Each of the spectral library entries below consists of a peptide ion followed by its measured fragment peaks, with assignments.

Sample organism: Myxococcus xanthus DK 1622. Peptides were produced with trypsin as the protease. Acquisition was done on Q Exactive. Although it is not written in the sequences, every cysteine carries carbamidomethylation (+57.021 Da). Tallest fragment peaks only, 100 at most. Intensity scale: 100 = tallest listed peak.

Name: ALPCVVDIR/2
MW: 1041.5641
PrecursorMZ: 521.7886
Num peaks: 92
74.0608 4
84.0451 8
84.0814 17
86.0971 100 imm. L/I
101.0714 4
102.0554 7
104.0534 2
110.0716 20
112.0873 3 imm. R-NH3
115.0868 5
116.0708 4
120.0810 13
124.0395 3
129.1024 20
130.0656 3
130.0864 7
131.1180 16
133.0433 2 imm. C(cam)
136.0756 16
141.0657 11
143.1178 3
147.1126 9
157.1335 20 a2+
158.0928 3 y1-NH3+
159.0765 14
159.0914 4
167.0552 2
169.1333 2
171.1126 2
173.1282 2
175.1189 16 y1+
183.1126 2
183.1496 2
185.1282 6 b2+
185.1644 5
187.0717 8
187.1073 9
193.0975 2
197.1285 3
199.1801 1
200.1034 1
208.0973 2
213.1596 3
214.1543 1
215.1024 5
215.1386 1
217.1339 2
225.1233 7
226.1174 2
230.0955 5
240.1339 1
242.1497 20
244.0928 2
246.1812 2
249.1603 3
258.0902 12
266.1494 1
271.1773 3 y2-NH3+
277.1556 3
288.2027 46 y2+
299.0617 3
301.0587 4
313.1866 9
334.1763 3
344.1451 3
346.9740 1
357.1561 6 PCV internal
359.2652 3
374.2141 4
403.2310 2 y3+
426.2709 1
429.7284 12 y7++
456.2729 2
457.2369 2
487.3078 4
497.2418 2
502.2950 4 y4+
504.2775 9
571.2514 7 PCVVD internal
586.3680 3
601.3666 10 y5+
605.3165 1
617.3618 10
635.4158 2
699.4563 1
730.4451 9
761.3968 11 y6+
801.4816 30
828.4977 3
855.4991 3
858.4490 12 y7+
912.5195 3
Match probability: 99%